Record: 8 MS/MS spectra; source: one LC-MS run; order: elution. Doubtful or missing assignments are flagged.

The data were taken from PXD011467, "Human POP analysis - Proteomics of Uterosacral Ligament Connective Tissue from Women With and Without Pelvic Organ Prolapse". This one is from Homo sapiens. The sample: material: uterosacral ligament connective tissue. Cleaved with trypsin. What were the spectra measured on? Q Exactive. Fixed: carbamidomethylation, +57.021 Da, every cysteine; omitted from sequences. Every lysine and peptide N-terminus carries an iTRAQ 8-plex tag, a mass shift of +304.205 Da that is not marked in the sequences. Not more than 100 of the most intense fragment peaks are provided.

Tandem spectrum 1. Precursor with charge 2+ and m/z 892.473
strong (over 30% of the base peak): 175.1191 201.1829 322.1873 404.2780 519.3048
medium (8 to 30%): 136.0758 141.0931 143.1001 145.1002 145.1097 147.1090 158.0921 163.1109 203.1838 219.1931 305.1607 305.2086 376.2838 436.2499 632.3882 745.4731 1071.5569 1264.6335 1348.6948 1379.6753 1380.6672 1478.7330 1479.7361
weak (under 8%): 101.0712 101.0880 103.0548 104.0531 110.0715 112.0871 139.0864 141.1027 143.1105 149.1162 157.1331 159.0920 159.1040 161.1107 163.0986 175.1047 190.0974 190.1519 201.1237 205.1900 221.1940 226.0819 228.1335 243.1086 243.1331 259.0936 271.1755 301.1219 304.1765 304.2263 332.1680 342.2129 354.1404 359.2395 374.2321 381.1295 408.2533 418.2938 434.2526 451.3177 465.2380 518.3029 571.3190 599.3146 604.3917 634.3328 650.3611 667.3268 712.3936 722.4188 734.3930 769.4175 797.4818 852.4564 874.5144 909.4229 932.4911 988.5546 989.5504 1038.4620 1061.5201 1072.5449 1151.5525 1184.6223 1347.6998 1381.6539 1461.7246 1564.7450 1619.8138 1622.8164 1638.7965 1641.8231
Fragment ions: 322.1873 = y2 | 519.3048 = b2 | 175.1191 = y1 | 404.2780 = b1 | 632.3882 = b3 | 1264.6335 = y10 | 1380.6672 = y11 isotope | 1379.6753 = y11 | 305.1607 = y2-NH3 | 158.0921 = y1-NH3 | 376.2838 = a1 | 745.4731 = b4 | 909.4229 = y7 | 1151.5525 = y9 | 1038.4620 = y8 | 101.0712 = immonium Q | 104.0531 = immonium M | 989.5504 = b6 isotope | 667.3268 = y5 | 874.5144 = b5 | 112.0871 = immonium R-NH3 | 604.3917 = a3 | 988.5546 = b6 | 304.1765 = y2-H2O
Call: VDIIENQVMDFR at M+1 (confidence 99%)
PTMs: only the fixed ones
Formula: C71[13C]7H127N20[15N]O24S
From protein: Glutathione S-transferase Mu 3 (GSTM3, P21266)
Position in protein: 101-112

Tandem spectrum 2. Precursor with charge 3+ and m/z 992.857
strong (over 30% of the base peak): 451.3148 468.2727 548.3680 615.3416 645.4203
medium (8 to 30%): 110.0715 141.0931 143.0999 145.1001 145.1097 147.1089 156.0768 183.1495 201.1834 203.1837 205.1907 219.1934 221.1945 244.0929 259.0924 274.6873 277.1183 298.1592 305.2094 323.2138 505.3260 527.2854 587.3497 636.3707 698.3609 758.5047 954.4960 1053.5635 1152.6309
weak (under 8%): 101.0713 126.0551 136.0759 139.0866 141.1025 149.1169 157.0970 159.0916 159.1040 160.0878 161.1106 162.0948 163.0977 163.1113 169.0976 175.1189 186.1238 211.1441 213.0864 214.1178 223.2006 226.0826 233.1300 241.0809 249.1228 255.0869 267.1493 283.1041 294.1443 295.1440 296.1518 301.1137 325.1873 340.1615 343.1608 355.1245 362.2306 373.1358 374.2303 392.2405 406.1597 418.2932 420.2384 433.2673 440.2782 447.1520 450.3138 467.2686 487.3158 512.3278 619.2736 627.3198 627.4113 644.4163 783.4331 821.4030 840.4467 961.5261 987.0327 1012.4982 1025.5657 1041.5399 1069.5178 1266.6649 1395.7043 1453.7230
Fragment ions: 645.4203 = y3 | 451.3148 = y1 | 548.3680 = y2 | 468.2727 = b1 | 615.3416 = b2 | 758.5047 = y4 | 954.4960 = b6 | 323.2138 = y3 2+ | 1152.6309 = b8 | 305.2094 = whole tag | 1053.5635 = b7 | 244.0929 = NE internal | 277.1183 = FE internal | 274.6873 = y2 2+ | 587.3497 = a2 | 259.0924 = EE internal | 183.1495 = LP-CO internal | 301.1137 = NEG internal | 440.2782 = a1 | 136.0759 = immonium Y | 783.4331 = b4 | 214.1178 = NV internal | 355.1245 = EEN-H2O internal | 406.1597 = FEE internal | 141.1025 = PA-CO internal | 340.1615 = PAGN internal | 226.0826 = NE-H2O internal | 249.1228 = FE-CO internal | 343.1608 = VNE internal | 627.4113 = y3-H2O | 241.0809 = EE-H2O internal | 1025.5657 = a7 | 267.1493 = FF-CO internal | 211.1441 = LP internal | 283.1041 = NEG-H2O internal | 1266.6649 = b9 | 186.1238 = NV-CO internal | 1395.7043 = b10 | 295.1440 = FF internal | 169.0976 = PA internal | 373.1358 = EEN internal | 840.4467 = b5
Call: YFPAGNVVNEGFFEENVLPPK at M+1 (confidence 50%); else YFPAGNVVNEGFFEEN[Deamidated]VLPPK (confidence 45%)
The extra dalton could be deamidation or an isotope peak.
From protein: Golgi-associated plant pathogenesis-related protein 1 (GLIPR2, Q9H4G4)
Position in protein: 133-153

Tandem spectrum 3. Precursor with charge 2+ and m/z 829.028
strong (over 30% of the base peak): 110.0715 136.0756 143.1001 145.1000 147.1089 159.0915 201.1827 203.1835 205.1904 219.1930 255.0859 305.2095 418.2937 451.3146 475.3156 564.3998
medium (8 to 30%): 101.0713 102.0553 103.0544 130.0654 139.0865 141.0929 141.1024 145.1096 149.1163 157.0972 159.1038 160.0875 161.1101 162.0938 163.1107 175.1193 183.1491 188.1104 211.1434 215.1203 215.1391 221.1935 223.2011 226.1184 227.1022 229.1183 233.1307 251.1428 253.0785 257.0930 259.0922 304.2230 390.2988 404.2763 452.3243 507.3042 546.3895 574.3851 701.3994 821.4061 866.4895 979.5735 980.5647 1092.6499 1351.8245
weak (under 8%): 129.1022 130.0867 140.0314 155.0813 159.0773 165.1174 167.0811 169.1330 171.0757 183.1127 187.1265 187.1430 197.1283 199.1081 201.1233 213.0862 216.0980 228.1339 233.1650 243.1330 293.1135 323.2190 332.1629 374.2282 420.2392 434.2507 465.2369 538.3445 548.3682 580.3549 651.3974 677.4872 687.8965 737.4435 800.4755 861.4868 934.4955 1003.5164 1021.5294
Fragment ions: 451.3146 = y1 | 418.2937 = b1 | 305.2095 = whole tag | 475.3156 = b2 | 564.3998 = y2 | 136.0756 = immonium Y | 574.3851 = b3 | 866.4895 = b5 | 979.5735 = b6 | 102.0553 = immonium E | 546.3895 = a3 | 390.2988 = a1 | 1092.6499 = b7 | 737.4435 = b4 | 677.4872 = y3
Call: LGVYELLLK at M+1 (confidence 99%)
PTMs: only the fixed ones
Formula: C65[13C]14H134N16[15N]2O19
From protein: Inter-alpha-trypsin inhibitor heavy chain H4 (ITIH4, Q14624)
Position in protein: 154-162

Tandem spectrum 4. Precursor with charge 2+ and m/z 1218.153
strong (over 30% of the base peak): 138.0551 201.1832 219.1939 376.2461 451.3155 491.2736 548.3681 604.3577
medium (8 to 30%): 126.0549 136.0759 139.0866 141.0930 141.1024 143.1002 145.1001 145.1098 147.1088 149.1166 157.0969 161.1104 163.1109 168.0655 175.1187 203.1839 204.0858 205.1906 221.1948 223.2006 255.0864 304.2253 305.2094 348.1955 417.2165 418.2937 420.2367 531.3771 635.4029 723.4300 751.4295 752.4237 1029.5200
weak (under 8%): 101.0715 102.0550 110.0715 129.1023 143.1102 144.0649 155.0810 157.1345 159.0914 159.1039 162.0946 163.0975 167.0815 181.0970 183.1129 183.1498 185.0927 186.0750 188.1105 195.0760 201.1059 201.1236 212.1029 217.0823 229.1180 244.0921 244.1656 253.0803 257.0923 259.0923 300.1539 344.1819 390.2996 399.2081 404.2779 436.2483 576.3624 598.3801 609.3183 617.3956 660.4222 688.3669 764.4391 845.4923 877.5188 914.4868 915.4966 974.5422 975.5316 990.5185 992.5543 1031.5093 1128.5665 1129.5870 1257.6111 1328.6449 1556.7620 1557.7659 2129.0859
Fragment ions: 491.2736 = b2 | 548.3681 = y2 | 451.3155 = y1 | 376.2461 = b1 | 604.3577 = b3 | 136.0759 = immonium Y | 1029.5200 = b6 | 751.4295 = b4 | 305.2094 = whole tag | 635.4029 = y3 | 723.4300 = a4 | 1257.6111 = b8 | 992.5543 = y6 | 915.4966 = b5 isotope | 1557.7659 = b11 isotope | 974.5422 = y6-H2O | 1128.5665 = b7 | 914.4868 = b5 | 1328.6449 = b9 | 102.0550 = immonium E | 576.3624 = a3 | 877.5188 = y5 | 764.4391 = y4 | 975.5316 = y6-NH3 | 300.1539 = VEA internal | 1556.7620 = b11 | 617.3956 = y3-H2O
Call: ADLFYDVEALDLESPK at M+2 (confidence 99%)
PTMs: only the fixed ones
Formula: C97[13C]14H173N23[15N]2O35
From protein: Histidine-rich glycoprotein (HRG, P04196)
Position in protein: 220-235

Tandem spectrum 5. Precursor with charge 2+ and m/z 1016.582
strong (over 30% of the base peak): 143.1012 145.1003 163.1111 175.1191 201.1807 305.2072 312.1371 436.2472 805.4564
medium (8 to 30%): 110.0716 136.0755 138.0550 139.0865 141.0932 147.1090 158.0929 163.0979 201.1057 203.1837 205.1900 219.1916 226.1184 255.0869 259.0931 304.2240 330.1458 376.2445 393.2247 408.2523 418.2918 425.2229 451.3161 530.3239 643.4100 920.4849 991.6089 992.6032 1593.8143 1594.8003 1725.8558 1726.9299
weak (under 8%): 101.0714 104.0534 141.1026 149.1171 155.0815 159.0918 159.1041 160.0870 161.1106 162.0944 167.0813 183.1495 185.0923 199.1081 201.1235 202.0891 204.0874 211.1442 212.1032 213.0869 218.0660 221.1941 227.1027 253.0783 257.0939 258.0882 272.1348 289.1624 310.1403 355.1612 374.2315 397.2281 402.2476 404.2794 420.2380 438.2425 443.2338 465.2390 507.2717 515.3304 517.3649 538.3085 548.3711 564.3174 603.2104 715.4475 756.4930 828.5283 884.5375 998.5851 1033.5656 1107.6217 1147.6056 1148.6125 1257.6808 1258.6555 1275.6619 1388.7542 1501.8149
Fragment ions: 805.4564 = y7 | 175.1191 = y1 | 920.4849 = y8 | 530.3239 = b2 | 393.2247 = y3 | 643.4100 = b3 | 158.0929 = y1-NH3 | 101.0714 = immonium Q | 1388.7542 = y12 | 998.5851 = b6 | 1148.6125 = y10 isotope | 1147.6056 = y10 | 1258.6555 = y11-NH3 | 1033.5656 = y9 | 1275.6619 = y11 | 756.4930 = b4
Call: PQLLQNIN[Deamidated]GIIEAFR at M+1 (confidence 45%)

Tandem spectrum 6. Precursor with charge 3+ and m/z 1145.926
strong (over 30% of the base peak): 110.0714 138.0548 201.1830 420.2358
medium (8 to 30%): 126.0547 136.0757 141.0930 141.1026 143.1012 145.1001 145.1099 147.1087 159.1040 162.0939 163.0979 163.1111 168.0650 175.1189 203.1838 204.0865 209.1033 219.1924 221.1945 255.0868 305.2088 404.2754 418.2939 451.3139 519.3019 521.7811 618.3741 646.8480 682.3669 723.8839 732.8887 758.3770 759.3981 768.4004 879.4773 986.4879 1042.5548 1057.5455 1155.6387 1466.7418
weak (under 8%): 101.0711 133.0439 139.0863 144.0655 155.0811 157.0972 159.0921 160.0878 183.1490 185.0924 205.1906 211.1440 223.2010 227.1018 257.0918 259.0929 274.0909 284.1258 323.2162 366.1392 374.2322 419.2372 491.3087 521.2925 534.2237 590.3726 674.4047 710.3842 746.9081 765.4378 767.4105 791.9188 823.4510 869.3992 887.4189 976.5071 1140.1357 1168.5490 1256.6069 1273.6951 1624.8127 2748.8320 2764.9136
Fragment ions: 110.0714 = immonium H | 420.2358 = b1 | 758.3770 = y7 | 1155.6387 = b7 | 618.3741 = b3 | 1042.5548 = b6 | 136.0757 = immonium Y | 646.8480 = b8 2+ | 879.4773 = b5 | 759.3981 = b11-H2O 2+ | 519.3019 = b2 | 682.3669 = b9 2+ | 1466.7418 = y14 | 986.4879 = y9 | 723.8839 = b10-H2O 2+ | 305.2088 = whole tag | 175.1189 = y1 | 732.8887 = b10 2+ | 209.1033 = HA internal | 768.4004 = b11 2+ | 1057.5455 = y10 | 887.4189 = y8 | 765.4378 = b4 | 183.1490 = PL-CO internal | 1624.8127 = y16 | 976.5071 = b15-NH3 2+ | 869.3992 = y8-H2O | 155.0811 = GP internal | 1256.6069 = y12 | 211.1440 = PL internal | 1168.5490 = y11-NH3 | 157.0972 = PS-CO internal | 590.3726 = a3 | 185.0924 = PS internal | 101.0711 = immonium Q | 491.3087 = a2
Call: DVVFNYLHATAFQGTPLAQAVEGPSENVR at M+1 (confidence 98%)
PTMs: only the fixed ones
Formula: C147[13C]7H236N41[15N]O47
From protein: Cytochrome b-c1 complex subunit 1, mitochondrial (UQCRC1, P31930)
Position in protein: 181-209

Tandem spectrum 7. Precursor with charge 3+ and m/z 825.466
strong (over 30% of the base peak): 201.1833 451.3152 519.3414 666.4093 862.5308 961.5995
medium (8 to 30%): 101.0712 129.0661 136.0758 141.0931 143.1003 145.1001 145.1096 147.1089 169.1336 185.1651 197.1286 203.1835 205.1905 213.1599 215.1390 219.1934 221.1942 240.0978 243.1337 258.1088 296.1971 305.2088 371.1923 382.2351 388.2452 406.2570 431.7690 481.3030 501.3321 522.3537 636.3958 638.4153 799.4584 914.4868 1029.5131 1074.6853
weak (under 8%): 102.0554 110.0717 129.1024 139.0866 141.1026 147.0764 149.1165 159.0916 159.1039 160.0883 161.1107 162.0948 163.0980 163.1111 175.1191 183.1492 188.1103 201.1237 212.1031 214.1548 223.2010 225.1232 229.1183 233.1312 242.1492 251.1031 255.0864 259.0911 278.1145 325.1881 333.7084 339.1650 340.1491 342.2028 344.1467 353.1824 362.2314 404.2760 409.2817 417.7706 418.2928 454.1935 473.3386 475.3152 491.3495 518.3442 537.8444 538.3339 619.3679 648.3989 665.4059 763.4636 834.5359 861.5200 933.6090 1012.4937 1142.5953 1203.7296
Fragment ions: 666.4093 = b3 | 862.5308 = b5 | 961.5995 = b6 | 451.3152 = y1 | 519.3414 = b2 | 522.3537 = y2 | 197.1286 = PV internal | 636.3958 = y3 | 638.4153 = a3 | 406.2570 = b1 | 240.0978 = EQ-H2O internal | 243.1337 = LE internal | 136.0758 = immonium Y | 169.1336 = PV-CO internal | 1029.5131 = y6 | 799.4584 = y4 | 296.1971 = PVV internal | 501.3321 = b2-H2O | 215.1390 = LE-CO internal | 101.0712 = immonium Q | 914.4868 = y5 | 1074.6853 = b7 | 305.2088 = whole tag | 371.1923 = LEQ internal | 213.1599 = VL internal | 185.1651 = VL-CO internal | 258.1088 = EQ internal | 102.0554 = immonium E | 834.5359 = a5 | 648.3989 = b3-H2O | 491.3495 = a2 | 763.4636 = b4 | 1142.5953 = y7 | 1203.7296 = b8 | 353.1824 = LEQ-H2O internal | 619.3679 = y3-NH3 | 933.6090 = a6 | 242.1492 = QL internal | 344.1467 = LDD internal | 342.2028 = VLE internal | 214.1548 = QL-CO internal | 229.1183 = LD internal | 225.1232 = LE-H2O internal | 409.2817 = PVVL internal | 1012.4937 = y6-NH3 | 278.1145 = YN internal | 201.1237 = LD-CO internal
Call: TLFPVVLEQLDDYNAK at M+1 (confidence 99%)
PTMs: only the fixed ones
Formula: C100[13C]14H181N25[15N]2O33
From protein: Laminin subunit alpha-4 (LAMA4, Q16363)
Position in protein: 469-484

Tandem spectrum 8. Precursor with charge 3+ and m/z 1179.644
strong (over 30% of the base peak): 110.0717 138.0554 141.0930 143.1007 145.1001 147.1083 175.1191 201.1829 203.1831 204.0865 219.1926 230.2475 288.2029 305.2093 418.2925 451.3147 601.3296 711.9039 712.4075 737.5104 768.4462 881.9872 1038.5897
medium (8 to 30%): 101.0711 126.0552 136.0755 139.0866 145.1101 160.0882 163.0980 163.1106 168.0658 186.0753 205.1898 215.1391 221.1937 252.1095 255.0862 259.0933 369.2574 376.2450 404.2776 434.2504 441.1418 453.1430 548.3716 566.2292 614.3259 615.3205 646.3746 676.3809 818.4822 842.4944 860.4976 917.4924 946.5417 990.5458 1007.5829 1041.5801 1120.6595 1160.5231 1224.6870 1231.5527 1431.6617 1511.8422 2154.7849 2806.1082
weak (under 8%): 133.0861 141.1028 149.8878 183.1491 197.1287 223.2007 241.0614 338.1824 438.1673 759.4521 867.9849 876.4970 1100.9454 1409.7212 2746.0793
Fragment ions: 288.2029 = y2 | 712.4075 = b7 2+ isotope | 768.4462 = b8 2+ | 737.5104 = b1 | 305.2093 = whole tag | 711.9039 = b7 2+ | 175.1191 = y1 | 1231.5527 = y11 | 614.3259 = y5 | 369.2574 = b1 2+ | 1160.5231 = y10 | 1431.6617 = y13 | 101.0711 = immonium Q | 759.4521 = b8-H2O 2+
Call: KPTETQELVQQVLSLATQDSDNPDLR at M+3 (confidence 80%)